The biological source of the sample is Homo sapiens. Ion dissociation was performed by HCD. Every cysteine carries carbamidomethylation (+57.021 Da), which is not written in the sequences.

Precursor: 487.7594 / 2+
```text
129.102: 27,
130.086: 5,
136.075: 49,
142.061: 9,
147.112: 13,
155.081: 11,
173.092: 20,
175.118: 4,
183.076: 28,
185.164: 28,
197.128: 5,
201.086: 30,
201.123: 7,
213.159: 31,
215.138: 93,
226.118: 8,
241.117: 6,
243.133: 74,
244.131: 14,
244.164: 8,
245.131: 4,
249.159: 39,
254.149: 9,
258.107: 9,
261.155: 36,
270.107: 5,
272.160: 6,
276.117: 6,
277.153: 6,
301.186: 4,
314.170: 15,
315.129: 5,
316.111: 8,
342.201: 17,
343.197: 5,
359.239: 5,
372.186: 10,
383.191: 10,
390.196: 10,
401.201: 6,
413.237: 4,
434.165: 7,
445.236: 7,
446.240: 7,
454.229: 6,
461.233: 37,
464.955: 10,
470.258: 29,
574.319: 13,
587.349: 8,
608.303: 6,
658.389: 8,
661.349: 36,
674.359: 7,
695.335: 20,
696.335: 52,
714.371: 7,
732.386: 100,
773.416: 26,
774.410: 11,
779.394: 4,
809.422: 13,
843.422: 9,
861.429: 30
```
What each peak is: [(147.112, "y1"), (261.155, "y2"), (390.196, "y3"), (461.233, "y4"), (574.319, "y5"), (661.349, "y6"), (732.386, "y7"), (861.429, "y8"), (243.133, "b2"), (314.170, "b3"), (401.201, "b4"), (714.371, "b7"), (129.102, "y1-H2O"), (130.086, "y1-NH3"), (244.131, "y2-NH3"), (372.186, "y3-H2O"), (843.422, "y8-H2O"), (383.191, "b4-H2O"), (215.138, "a2"), (173.092, "internal EA-CO"), (183.076, "internal EA-H2O"), (201.086, "internal EA"), (201.123, "internal SI"), (254.149, "internal ASI-H2O"), (272.160, "internal ASI"), (315.129, "internal AEN"), (343.197, "internal ASIA")]
Top hit: LEASIAENK (99%)
Modified residues: none
Molecular formula: C41H71N11O16
Calculated mass: 973.5080 Da
Error: -3.9 ppm
Intensity explained: 57%
Taxon: Homo sapiens
Precursor neutral mass: 973.504 Da
Apparently also in the isolation window: YLSYGSGPK, 2+, precursor 486.24. Ions: y2 244.164, b2 277.153, y3 301.186, y5 445.236, y6 608.303, y7 695.335